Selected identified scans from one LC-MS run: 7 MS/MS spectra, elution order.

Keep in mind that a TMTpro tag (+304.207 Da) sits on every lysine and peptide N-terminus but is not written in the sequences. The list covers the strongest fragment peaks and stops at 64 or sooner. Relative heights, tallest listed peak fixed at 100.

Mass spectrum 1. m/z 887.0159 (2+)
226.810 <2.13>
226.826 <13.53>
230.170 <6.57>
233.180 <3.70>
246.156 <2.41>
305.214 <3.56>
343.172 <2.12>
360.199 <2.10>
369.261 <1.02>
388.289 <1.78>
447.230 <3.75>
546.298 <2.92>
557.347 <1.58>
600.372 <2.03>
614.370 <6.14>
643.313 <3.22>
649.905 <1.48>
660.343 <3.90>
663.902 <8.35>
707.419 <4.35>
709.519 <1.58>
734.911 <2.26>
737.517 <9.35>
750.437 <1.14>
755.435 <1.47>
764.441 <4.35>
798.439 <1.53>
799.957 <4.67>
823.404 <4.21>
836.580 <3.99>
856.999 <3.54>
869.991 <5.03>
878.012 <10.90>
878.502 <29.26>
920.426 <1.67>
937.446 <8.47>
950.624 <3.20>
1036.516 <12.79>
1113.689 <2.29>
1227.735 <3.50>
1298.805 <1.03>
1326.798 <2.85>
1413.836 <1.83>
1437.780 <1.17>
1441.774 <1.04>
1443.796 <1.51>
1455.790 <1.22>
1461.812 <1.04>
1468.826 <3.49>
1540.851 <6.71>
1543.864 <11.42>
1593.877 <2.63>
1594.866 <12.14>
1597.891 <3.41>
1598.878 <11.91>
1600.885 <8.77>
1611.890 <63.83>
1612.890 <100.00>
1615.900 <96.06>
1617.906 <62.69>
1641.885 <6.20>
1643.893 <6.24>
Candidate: KVNYNVSNAR
Probability: 0.99
Competing matches: nothing close
Chemical formula: C65[13C]14H131N19[15N]4O22
Theoretical neutral mass: 1772.0190 Da
Error: -1.0 ppm
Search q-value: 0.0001
Protein's organism: Bdellovibrio bacteriovorus
Fragment annotation:
226.810 <2.13> n/a
226.826 <13.53> n/a
230.170 <6.57> n/a
233.180 <3.70> n/a
246.156 <2.41> y2
305.214 <3.56> tag ion
343.172 <2.12> y3-NH3
360.199 <2.10> y3
369.261 <1.02> n/a
388.289 <1.78> n/a
447.230 <3.75> y4
546.298 <2.92> y5
557.347 <1.58> n/a
600.372 <2.03> n/a
614.370 <6.14> b5^2
643.313 <3.22> y6-NH3
649.905 <1.48> n/a
660.343 <3.90> y6
663.902 <8.35> b6^2
707.419 <4.35> b7^2
709.519 <1.58> a1
734.911 <2.26> n/a
737.517 <9.35> b1
750.437 <1.14> n/a
755.435 <1.47> b8-H2O^2
764.441 <4.35> b8^2
798.439 <1.53> n/a
799.957 <4.67> b9^2
823.404 <4.21> y7
836.580 <3.99> b2
856.999 <3.54> n/a
869.991 <5.03> n/a
878.012 <10.90> prec-H2O^2
878.502 <29.26> prec-NH3^2
920.426 <1.67> y8-NH3
937.446 <8.47> y8
950.624 <3.20> b3
1036.516 <12.79> y9
1113.689 <2.29> b4
1227.735 <3.50> b5
1298.805 <1.03> a6
1326.798 <2.85> b6
1413.836 <1.83> b7
1437.780 <1.17> n/a
1441.774 <1.04> n/a
1443.796 <1.51> n/a
1455.790 <1.22> n/a
1461.812 <1.04> n/a
1468.826 <3.49> n/a
1540.851 <6.71> n/a
1543.864 <11.42> n/a
1593.877 <2.63> n/a
1594.866 <12.14> n/a
1597.891 <3.41> n/a
1598.878 <11.91> n/a
1600.885 <8.77> n/a
1611.890 <63.83> n/a
1612.890 <100.00> n/a
1615.900 <96.06> n/a
1617.906 <62.69> n/a
1641.885 <6.20> n/a
1643.893 <6.24> n/a

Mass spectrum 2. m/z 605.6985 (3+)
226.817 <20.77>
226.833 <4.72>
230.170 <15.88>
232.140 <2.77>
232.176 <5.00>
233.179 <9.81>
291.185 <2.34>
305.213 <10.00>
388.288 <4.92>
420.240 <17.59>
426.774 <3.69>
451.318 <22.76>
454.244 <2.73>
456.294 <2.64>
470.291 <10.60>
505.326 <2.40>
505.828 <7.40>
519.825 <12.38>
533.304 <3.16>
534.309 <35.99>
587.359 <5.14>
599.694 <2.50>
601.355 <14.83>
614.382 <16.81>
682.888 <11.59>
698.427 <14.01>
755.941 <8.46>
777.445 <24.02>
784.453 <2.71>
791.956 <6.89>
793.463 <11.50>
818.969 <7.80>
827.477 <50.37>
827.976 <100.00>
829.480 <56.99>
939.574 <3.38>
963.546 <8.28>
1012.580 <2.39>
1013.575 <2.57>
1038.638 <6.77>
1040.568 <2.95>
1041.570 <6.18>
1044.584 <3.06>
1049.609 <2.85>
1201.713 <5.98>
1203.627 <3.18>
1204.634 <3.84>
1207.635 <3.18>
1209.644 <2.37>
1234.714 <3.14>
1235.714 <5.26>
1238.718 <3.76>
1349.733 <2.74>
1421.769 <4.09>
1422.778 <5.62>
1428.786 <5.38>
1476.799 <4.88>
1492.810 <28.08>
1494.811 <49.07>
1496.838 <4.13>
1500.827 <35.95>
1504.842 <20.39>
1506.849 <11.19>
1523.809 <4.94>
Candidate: DKSVYYK
Probability: 0.99
Competing matches: nothing close
Chemical formula: C66[13C]21H138N12[15N]6O22
Theoretical neutral mass: 1814.0760 Da
Error: -1.3 ppm
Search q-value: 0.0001
Protein's organism: Bdellovibrio bacteriovorus
Fragment annotation:
226.817 <20.77> n/a
226.833 <4.72> n/a
230.170 <15.88> n/a
232.140 <2.77> n/a
232.176 <5.00> n/a
233.179 <9.81> n/a
291.185 <2.34> n/a
305.213 <10.00> tag ion
388.288 <4.92> n/a
420.240 <17.59> b1
426.774 <3.69> b2^2
451.318 <22.76> y1
454.244 <2.73> n/a
456.294 <2.64> n/a
470.291 <10.60> b3^2
505.326 <2.40> n/a
505.828 <7.40> n/a
519.825 <12.38> b4^2
533.304 <3.16> n/a
534.309 <35.99> n/a
587.359 <5.14> n/a
599.694 <2.50> prec-H2O^3
601.355 <14.83> b5^2
614.382 <16.81> y2
682.888 <11.59> b6^2
698.427 <14.01> y6^2
755.941 <8.46> n/a
777.445 <24.02> y3
784.453 <2.71> n/a
791.956 <6.89> n/a
793.463 <11.50> n/a
818.969 <7.80> n/a
827.477 <50.37> n/a
827.976 <100.00> n/a
829.480 <56.99> n/a
939.574 <3.38> b3
963.546 <8.28> y5
1012.580 <2.39> n/a
1013.575 <2.57> n/a
1038.638 <6.77> b4
1040.568 <2.95> n/a
1041.570 <6.18> n/a
1044.584 <3.06> n/a
1049.609 <2.85> n/a
1201.713 <5.98> b5
1203.627 <3.18> n/a
1204.634 <3.84> n/a
1207.635 <3.18> n/a
1209.644 <2.37> n/a
1234.714 <3.14> n/a
1235.714 <5.26> n/a
1238.718 <3.76> n/a
1349.733 <2.74> n/a
1421.769 <4.09> n/a
1422.778 <5.62> n/a
1428.786 <5.38> n/a
1476.799 <4.88> n/a
1492.810 <28.08> n/a
1494.811 <49.07> n/a
1496.838 <4.13> n/a
1500.827 <35.95> n/a
1504.842 <20.39> n/a
1506.849 <11.19> n/a
1523.809 <4.94> n/a

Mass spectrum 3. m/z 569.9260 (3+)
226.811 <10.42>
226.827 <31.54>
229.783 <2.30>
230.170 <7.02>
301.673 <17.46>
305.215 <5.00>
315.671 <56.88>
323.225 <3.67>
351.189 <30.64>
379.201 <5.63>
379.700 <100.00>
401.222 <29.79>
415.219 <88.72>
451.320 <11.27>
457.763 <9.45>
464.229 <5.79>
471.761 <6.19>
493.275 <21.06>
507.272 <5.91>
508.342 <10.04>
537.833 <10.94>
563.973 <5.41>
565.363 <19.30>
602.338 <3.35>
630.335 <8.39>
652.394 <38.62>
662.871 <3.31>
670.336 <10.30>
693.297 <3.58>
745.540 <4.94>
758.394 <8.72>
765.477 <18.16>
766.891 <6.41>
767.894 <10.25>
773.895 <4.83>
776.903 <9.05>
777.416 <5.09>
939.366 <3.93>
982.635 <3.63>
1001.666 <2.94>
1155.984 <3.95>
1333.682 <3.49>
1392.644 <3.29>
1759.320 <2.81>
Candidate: DSYVDMNDSMAR
Probability: 0.90
Competing matches: nothing close
Chemical formula: C63[13C]7H111N17[15N]2O26S2
Theoretical neutral mass: 1706.7565 Da
Error: -0.2 ppm
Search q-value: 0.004
Protein's organism: Bdellovibrio bacteriovorus
Fragment annotation:
226.811 <10.42> n/a
226.827 <31.54> n/a
229.783 <2.30> n/a
230.170 <7.02> n/a
301.673 <17.46> n/a
305.215 <5.00> tag ion
315.671 <56.88> n/a
323.225 <3.67> n/a
351.189 <30.64> n/a
379.201 <5.63> n/a
379.700 <100.00> n/a
401.222 <29.79> n/a
415.219 <88.72> n/a
451.320 <11.27> n/a
457.763 <9.45> n/a
464.229 <5.79> y4
471.761 <6.19> n/a
493.275 <21.06> n/a
507.272 <5.91> b2
508.342 <10.04> n/a
537.833 <10.94> n/a
563.973 <5.41> n/a
565.363 <19.30> n/a
602.338 <3.35> n/a
630.335 <8.39> n/a
652.394 <38.62> n/a
662.871 <3.31> n/a
670.336 <10.30> b3
693.297 <3.58> y6
745.540 <4.94> n/a
758.394 <8.72> n/a
765.477 <18.16> n/a
766.891 <6.41> n/a
767.894 <10.25> n/a
773.895 <4.83> n/a
776.903 <9.05> n/a
777.416 <5.09> n/a
939.366 <3.93> y8
982.635 <3.63> n/a
1001.666 <2.94> n/a
1155.984 <3.95> n/a
1333.682 <3.49> n/a
1392.644 <3.29> n/a
1759.320 <2.81> n/a
Looks chimeric with: MGHAGAIISGGK [z=3] - 451.320 y1, 493.275 b2, 508.342 y2, 565.363 y3, 630.335 b3, 652.394 y4, 758.394 b5, 765.477 y5

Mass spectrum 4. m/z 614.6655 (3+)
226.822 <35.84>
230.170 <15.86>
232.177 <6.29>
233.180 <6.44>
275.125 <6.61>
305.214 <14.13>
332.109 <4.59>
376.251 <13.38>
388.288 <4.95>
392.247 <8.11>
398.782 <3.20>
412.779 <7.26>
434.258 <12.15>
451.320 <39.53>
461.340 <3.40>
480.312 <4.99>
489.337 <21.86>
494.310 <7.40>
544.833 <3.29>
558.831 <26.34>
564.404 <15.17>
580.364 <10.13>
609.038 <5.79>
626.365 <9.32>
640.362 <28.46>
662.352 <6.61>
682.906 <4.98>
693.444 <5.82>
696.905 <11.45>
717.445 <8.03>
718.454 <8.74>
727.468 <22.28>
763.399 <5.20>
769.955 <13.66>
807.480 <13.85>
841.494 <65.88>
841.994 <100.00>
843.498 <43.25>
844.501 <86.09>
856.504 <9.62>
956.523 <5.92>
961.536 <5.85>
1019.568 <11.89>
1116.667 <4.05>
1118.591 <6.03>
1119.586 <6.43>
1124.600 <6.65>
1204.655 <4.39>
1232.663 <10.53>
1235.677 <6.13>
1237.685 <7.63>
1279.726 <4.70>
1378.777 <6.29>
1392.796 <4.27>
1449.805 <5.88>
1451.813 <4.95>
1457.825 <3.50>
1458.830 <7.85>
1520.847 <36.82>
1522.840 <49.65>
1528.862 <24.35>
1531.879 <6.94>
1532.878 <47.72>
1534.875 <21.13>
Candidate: EPMTEEQLEK
Probability: 0.90
Competing matches: nothing close
Chemical formula: C67[13C]14H134N14[15N]4O27S
Theoretical neutral mass: 1840.9738 Da
Error: +0.5 ppm
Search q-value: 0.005
Protein's organism: Bdellovibrio bacteriovorus
Fragment annotation:
226.822 <35.84> n/a
230.170 <15.86> n/a
232.177 <6.29> n/a
233.180 <6.44> n/a
275.125 <6.61> n/a
305.214 <14.13> tag ion
332.109 <4.59> n/a
376.251 <13.38> n/a
388.288 <4.95> n/a
392.247 <8.11> n/a
398.782 <3.20> n/a
412.779 <7.26> n/a
434.258 <12.15> b1
451.320 <39.53> y1
461.340 <3.40> n/a
480.312 <4.99> n/a
489.337 <21.86> n/a
494.310 <7.40> n/a
544.833 <3.29> n/a
558.831 <26.34> n/a
564.404 <15.17> n/a
580.364 <10.13> y2
609.038 <5.79> n/a
626.365 <9.32> n/a
640.362 <28.46> n/a
662.352 <6.61> b3
682.906 <4.98> n/a
693.444 <5.82> y3
696.905 <11.45> n/a
717.445 <8.03> n/a
718.454 <8.74> n/a
727.468 <22.28> n/a
763.399 <5.20> b4
769.955 <13.66> n/a
807.480 <13.85> n/a
841.494 <65.88> n/a
841.994 <100.00> n/a
843.498 <43.25> n/a
844.501 <86.09> n/a
856.504 <9.62> n/a
956.523 <5.92> n/a
961.536 <5.85> n/a
1019.568 <11.89> n/a
1116.667 <4.05> n/a
1118.591 <6.03> n/a
1119.586 <6.43> n/a
1124.600 <6.65> n/a
1204.655 <4.39> n/a
1232.663 <10.53> n/a
1235.677 <6.13> n/a
1237.685 <7.63> n/a
1279.726 <4.70> n/a
1378.777 <6.29> n/a
1392.796 <4.27> n/a
1449.805 <5.88> n/a
1451.813 <4.95> n/a
1457.825 <3.50> n/a
1458.830 <7.85> n/a
1520.847 <36.82> n/a
1522.840 <49.65> n/a
1528.862 <24.35> n/a
1531.879 <6.94> n/a
1532.878 <47.72> n/a
1534.875 <21.13> n/a

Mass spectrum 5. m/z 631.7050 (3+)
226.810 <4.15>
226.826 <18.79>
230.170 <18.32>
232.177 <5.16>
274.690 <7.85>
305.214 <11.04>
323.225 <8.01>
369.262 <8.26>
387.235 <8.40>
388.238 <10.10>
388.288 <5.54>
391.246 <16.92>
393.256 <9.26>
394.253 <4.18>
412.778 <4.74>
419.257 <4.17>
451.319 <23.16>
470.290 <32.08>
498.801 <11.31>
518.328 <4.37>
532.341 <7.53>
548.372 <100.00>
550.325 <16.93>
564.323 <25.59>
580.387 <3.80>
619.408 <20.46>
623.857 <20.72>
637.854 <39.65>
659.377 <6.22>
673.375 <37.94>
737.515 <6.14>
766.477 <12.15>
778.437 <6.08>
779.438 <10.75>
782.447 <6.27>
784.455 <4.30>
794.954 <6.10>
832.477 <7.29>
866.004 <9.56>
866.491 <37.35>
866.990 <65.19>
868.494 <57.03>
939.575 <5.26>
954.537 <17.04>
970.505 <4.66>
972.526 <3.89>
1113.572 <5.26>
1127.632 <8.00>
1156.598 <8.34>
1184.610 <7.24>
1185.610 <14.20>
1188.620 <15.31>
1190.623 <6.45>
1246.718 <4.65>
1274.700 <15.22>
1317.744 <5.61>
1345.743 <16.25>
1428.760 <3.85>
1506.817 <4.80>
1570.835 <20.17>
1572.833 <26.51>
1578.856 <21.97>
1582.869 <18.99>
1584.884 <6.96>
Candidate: KSDGMFAPK
Probability: 0.99
Competing matches: nothing close
Chemical formula: C67[13C]21H144N14[15N]6O22S
Theoretical neutral mass: 1892.1011 Da
Error: -4.2 ppm
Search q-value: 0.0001
Protein's organism: Bdellovibrio bacteriovorus
Fragment annotation:
226.810 <4.15> n/a
226.826 <18.79> n/a
230.170 <18.32> n/a
232.177 <5.16> n/a
274.690 <7.85> y2^2
305.214 <11.04> tag ion
323.225 <8.01> n/a
369.262 <8.26> b1^2
387.235 <8.40> n/a
388.238 <10.10> n/a
388.288 <5.54> n/a
391.246 <16.92> n/a
393.256 <9.26> n/a
394.253 <4.18> n/a
412.778 <4.74> b2^2
419.257 <4.17> n/a
451.319 <23.16> y1
470.290 <32.08> b3^2
498.801 <11.31> b4^2
518.328 <4.37> n/a
532.341 <7.53> n/a
548.372 <100.00> y2
550.325 <16.93> n/a
564.323 <25.59> b5^2
580.387 <3.80> n/a
619.408 <20.46> y3
623.857 <20.72> n/a
637.854 <39.65> b6^2
659.377 <6.22> n/a
673.375 <37.94> b7^2
737.515 <6.14> b1
766.477 <12.15> y4
778.437 <6.08> n/a
779.438 <10.75> n/a
782.447 <6.27> n/a
784.455 <4.30> n/a
794.954 <6.10> n/a
832.477 <7.29> n/a
866.004 <9.56> n/a
866.491 <37.35> n/a
866.990 <65.19> n/a
868.494 <57.03> n/a
939.575 <5.26> b3
954.537 <17.04> y6
970.505 <4.66> n/a
972.526 <3.89> n/a
1113.572 <5.26> n/a
1127.632 <8.00> b5
1156.598 <8.34> y8
1184.610 <7.24> n/a
1185.610 <14.20> n/a
1188.620 <15.31> n/a
1190.623 <6.45> n/a
1246.718 <4.65> n/a
1274.700 <15.22> b6
1317.744 <5.61> a7
1345.743 <16.25> b7
1428.760 <3.85> n/a
1506.817 <4.80> n/a
1570.835 <20.17> n/a
1572.833 <26.51> n/a
1578.856 <21.97> n/a
1582.869 <18.99> n/a
1584.884 <6.96> n/a

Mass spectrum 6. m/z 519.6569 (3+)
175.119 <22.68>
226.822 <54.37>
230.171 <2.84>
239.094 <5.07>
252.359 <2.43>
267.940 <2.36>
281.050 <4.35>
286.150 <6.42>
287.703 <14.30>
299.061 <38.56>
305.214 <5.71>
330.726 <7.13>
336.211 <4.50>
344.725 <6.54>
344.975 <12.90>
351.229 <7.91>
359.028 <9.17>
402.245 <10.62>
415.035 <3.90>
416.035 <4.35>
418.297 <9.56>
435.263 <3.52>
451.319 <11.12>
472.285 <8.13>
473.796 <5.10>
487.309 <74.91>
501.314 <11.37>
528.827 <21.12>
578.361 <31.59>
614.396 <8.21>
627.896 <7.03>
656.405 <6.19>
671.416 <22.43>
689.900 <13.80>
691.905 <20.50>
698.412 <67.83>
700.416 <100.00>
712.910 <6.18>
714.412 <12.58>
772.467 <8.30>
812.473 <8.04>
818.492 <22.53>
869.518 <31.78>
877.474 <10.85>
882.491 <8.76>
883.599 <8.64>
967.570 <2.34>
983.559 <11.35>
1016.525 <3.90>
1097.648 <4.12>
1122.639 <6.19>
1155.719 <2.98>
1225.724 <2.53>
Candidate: IRNPASLVVGAR
Probability: 0.99
Competing matches: nothing close
Chemical formula: C62[13C]7H122N20[15N]2O18
Theoretical neutral mass: 1555.9483 Da
Error: +0.4 ppm
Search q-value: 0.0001
Protein's organism: Bdellovibrio bacteriovorus
Fragment annotation:
175.119 <22.68> y1
226.822 <54.37> n/a
230.171 <2.84> n/a
239.094 <5.07> n/a
252.359 <2.43> n/a
267.940 <2.36> n/a
281.050 <4.35> n/a
286.150 <6.42> y3-NH3
287.703 <14.30> b2^2
299.061 <38.56> n/a
305.214 <5.71> tag ion
330.726 <7.13> n/a
336.211 <4.50> b3-NH3^2
344.725 <6.54> b3^2
344.975 <12.90> n/a
351.229 <7.91> n/a
359.028 <9.17> n/a
402.245 <10.62> y4
415.035 <3.90> n/a
416.035 <4.35> n/a
418.297 <9.56> b1
435.263 <3.52> y9^2
451.319 <11.12> n/a
472.285 <8.13> b6^2
473.796 <5.10> n/a
487.309 <74.91> n/a
501.314 <11.37> y5
528.827 <21.12> b7^2
578.361 <31.59> b8^2
614.396 <8.21> y6
627.896 <7.03> b9^2
656.405 <6.19> b10^2
671.416 <22.43> b3-NH3
689.900 <13.80> n/a
691.905 <20.50> n/a
698.412 <67.83> n/a
700.416 <100.00> n/a
712.910 <6.18> n/a
714.412 <12.58> n/a
772.467 <8.30> y8
812.473 <8.04> n/a
818.492 <22.53> n/a
869.518 <31.78> y9
877.474 <10.85> n/a
882.491 <8.76> n/a
883.599 <8.64> n/a
967.570 <2.34> n/a
983.559 <11.35> y10
1016.525 <3.90> n/a
1097.648 <4.12> n/a
1122.639 <6.19> y11-NH3
1155.719 <2.98> b8
1225.724 <2.53> n/a

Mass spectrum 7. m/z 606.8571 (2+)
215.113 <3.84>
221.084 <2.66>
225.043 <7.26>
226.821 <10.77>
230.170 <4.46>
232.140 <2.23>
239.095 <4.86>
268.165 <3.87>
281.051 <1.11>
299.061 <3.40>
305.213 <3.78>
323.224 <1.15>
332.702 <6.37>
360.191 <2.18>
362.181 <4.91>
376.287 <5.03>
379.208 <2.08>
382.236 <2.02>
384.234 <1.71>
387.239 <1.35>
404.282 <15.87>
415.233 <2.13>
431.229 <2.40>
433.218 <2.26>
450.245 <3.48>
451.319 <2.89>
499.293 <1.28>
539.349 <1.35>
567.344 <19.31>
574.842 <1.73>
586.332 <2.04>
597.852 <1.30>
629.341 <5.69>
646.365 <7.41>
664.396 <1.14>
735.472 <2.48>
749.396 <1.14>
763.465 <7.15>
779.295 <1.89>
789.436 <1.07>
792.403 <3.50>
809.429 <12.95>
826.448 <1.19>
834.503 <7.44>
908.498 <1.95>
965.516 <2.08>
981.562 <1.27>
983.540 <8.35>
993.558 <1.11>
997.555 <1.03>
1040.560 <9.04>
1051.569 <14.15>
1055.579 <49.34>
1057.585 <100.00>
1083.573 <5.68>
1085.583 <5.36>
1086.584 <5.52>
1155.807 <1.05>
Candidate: VYPVAFGR
Probability: 0.99
Competing matches: nothing close
Chemical formula: C52[13C]7H90N12[15N]2O13
Theoretical neutral mass: 1211.6987 Da
Error: +0.8 ppm
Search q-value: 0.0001
Protein's organism: Bdellovibrio bacteriovorus
Fragment annotation:
215.113 <3.84> y2-NH3
221.084 <2.66> n/a
225.043 <7.26> n/a
226.821 <10.77> n/a
230.170 <4.46> n/a
232.140 <2.23> y2
239.095 <4.86> n/a
268.165 <3.87> int(PVA)
281.051 <1.11> n/a
299.061 <3.40> n/a
305.213 <3.78> tag ion
323.224 <1.15> n/a
332.702 <6.37> n/a
360.191 <2.18> int(YPV)
362.181 <4.91> y3-NH3
376.287 <5.03> a1
379.208 <2.08> y3
382.236 <2.02> n/a
384.234 <1.71> n/a
387.239 <1.35> n/a
404.282 <15.87> b1
415.233 <2.13> int(PVAF)
431.229 <2.40> int(YPVA)
433.218 <2.26> y4-NH3
450.245 <3.48> y4
451.319 <2.89> n/a
499.293 <1.28> n/a
539.349 <1.35> a2
567.344 <19.31> b2
574.842 <1.73> n/a
586.332 <2.04> n/a
597.852 <1.30> prec-H2O^2
629.341 <5.69> y6-NH3
646.365 <7.41> y6
664.396 <1.14> b3
735.472 <2.48> a4
749.396 <1.14> n/a
763.465 <7.15> b4
779.295 <1.89> n/a
789.436 <1.07> n/a
792.403 <3.50> y7-NH3
809.429 <12.95> y7
826.448 <1.19> n/a
834.503 <7.44> b5
908.498 <1.95> n/a
965.516 <2.08> n/a
981.562 <1.27> b6
983.540 <8.35> n/a
993.558 <1.11> n/a
997.555 <1.03> n/a
1040.560 <9.04> n/a
1051.569 <14.15> n/a
1055.579 <49.34> n/a
1057.585 <100.00> n/a
1083.573 <5.68> n/a
1085.583 <5.36> n/a
1086.584 <5.52> n/a
1155.807 <1.05> n/a

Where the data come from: Organism(s): Bdellovibrio bacteriovorus HD100. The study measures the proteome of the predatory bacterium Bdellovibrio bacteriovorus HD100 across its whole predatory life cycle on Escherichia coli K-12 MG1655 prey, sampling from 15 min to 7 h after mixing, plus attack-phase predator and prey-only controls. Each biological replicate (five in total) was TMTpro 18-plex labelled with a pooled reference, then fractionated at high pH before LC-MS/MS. Recorded for this sample: strain: HD100 and K-12 MG1655; material: cell pellet; genotype: wild type; medium: Ca/HEPES buffer. Digestion enzyme: trypsin. Analysis was carried out on Orbitrap Fusion Lumos.